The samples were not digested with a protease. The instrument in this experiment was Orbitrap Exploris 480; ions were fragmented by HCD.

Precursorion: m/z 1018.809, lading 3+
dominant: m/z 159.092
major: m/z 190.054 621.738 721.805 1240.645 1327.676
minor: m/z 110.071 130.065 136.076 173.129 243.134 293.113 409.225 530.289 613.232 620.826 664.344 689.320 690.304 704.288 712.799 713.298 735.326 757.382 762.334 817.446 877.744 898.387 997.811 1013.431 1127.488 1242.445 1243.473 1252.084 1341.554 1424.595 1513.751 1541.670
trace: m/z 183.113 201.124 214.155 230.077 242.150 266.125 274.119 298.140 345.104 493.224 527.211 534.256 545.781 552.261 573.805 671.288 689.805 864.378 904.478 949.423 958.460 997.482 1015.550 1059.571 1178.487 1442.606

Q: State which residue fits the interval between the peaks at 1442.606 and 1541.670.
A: A residue mass of 99.068, that of valine (V), matches the observed gap of 99.064.

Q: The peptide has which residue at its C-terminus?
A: Tyrosine, i.e. Y.

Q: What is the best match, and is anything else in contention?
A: {"[Acetyl]-M[Oxidation]FRNQYDNDVTVWSPQGRIHQIEY": "99%"}

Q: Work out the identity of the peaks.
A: 110.07 = imm. H, 136.08 = imm. Y, 159.09 = imm. W, 173.13 = internal-VT-28, 183.11 = internal-VT-18, 190.05 = b(1), 201.12 = internal-VT, 214.16 = internal-QI-28, 230.08 = internal-DN, 242.15 = internal-QI, 243.13 = internal-IE, 266.13 = internal-HQ, 274.12 = internal-WS, 293.11 = y(2)-18, 345.10 = internal-DND, 493.22 = b(3), 534.26 = y(4)-18, 552.26 = y(4), 613.23 = b(9)-17^2+, 620.83 = y(10)^2+, 664.34 = y(11)^2+, 671.29 = b(10)^2+, 689.32 = y(5), 712.80 = b(11)-18^2+, 713.30 = b(11)-17^2+, 721.81 = b(11)^2+, 735.33 = b(5), 757.38 = y(12)^2+, 762.33 = b(12)-18^2+, 864.38 = b(13)^2+, 898.39 = b(6), 949.42 = b(7)-64, 997.48 = precursor-64^3+, 997.81 = precursor-64^3+ 13C, 1178.49 = b(9)-64, 1240.65 = y(10), 1252.08 = b(20)^2+, 1327.68 = y(11), 1341.55 = b(10), 1424.60 = b(11)-18, 1442.61 = b(11), 1513.75 = y(12), 1541.67 = b(12)

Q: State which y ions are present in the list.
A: y4, y5, y10, y11 and y12.

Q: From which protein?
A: Proteasome subunit alpha type-1 (PSMA1, P25786, Homo sapiens), residues 1 to 24.

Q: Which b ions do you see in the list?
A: b1, b3, b5, b6, b10, b11, b12, b13 and b20.

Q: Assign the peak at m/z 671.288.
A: m/z 671.288 represents b(10)^2+, namely the first 10 residues (MFRNQYDNDV), charge 2+.